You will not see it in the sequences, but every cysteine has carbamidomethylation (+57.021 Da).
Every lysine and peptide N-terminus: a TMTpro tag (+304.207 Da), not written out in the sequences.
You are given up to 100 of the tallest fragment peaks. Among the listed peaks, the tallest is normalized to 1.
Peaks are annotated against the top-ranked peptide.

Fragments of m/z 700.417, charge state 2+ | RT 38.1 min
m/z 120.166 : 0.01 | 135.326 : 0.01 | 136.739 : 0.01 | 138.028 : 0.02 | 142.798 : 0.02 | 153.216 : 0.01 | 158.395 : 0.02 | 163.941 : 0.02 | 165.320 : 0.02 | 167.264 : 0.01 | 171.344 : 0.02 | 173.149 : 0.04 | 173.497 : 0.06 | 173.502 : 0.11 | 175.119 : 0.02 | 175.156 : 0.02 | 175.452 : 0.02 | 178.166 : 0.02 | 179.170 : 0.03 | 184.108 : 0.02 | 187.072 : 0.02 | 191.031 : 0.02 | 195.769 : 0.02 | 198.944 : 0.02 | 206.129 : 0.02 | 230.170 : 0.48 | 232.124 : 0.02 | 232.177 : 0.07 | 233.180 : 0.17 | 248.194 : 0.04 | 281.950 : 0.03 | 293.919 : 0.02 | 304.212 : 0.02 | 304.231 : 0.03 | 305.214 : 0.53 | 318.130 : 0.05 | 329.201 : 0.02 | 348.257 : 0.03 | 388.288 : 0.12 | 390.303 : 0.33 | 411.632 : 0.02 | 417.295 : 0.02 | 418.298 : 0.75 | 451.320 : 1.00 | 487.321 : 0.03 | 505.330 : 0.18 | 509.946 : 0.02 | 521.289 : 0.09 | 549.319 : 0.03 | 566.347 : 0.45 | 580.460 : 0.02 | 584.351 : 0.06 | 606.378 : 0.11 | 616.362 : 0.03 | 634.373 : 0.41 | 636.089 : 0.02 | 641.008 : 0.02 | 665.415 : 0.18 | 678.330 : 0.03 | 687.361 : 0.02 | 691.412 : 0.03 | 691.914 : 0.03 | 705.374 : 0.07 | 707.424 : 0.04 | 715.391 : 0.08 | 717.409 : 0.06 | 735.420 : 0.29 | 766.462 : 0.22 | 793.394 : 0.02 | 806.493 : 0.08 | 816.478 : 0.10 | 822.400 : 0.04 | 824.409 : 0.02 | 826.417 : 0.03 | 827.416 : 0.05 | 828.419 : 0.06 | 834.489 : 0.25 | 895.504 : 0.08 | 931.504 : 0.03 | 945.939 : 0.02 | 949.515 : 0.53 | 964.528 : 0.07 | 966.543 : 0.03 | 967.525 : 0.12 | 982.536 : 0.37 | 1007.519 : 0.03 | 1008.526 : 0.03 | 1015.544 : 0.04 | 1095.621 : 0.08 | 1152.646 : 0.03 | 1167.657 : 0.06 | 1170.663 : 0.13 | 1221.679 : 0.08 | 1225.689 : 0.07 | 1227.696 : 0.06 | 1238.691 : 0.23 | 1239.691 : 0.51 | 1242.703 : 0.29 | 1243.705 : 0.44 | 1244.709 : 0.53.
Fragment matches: 451.320 y1, 566.347 y2, 665.415 y3, 766.462 y4, 895.504 y5, 982.536 y6, 418.298 b1, 505.330 b2, 634.373 b3, 735.420 b4, 834.489 b5, 949.515 b6, 549.319 y2-17, 964.528 y6-18, 487.321 b2-18, 616.362 b3-18, 717.409 b4-18, 816.478 b5-18, 931.504 b6-18, 390.303 a1, 606.378 a3, 707.424 a4, 806.493 a5, 691.412 p-18^2+, 318.130 internal SET, 305.214 tag ion, 691.914 p-18^2+ M+1
Assignment: LSETVDK (99%)
Calculated mass: 1398.8215 Da
Cleavages seen: 6 of 6
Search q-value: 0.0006
Stretches of unproven order: none

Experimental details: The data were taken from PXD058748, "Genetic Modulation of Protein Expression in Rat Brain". Species sampled: Rattus norvegicus. The sample: material: whole brain. The proteins underwent trypsin digestion. Acquisition: HCD on Orbitrap Fusion.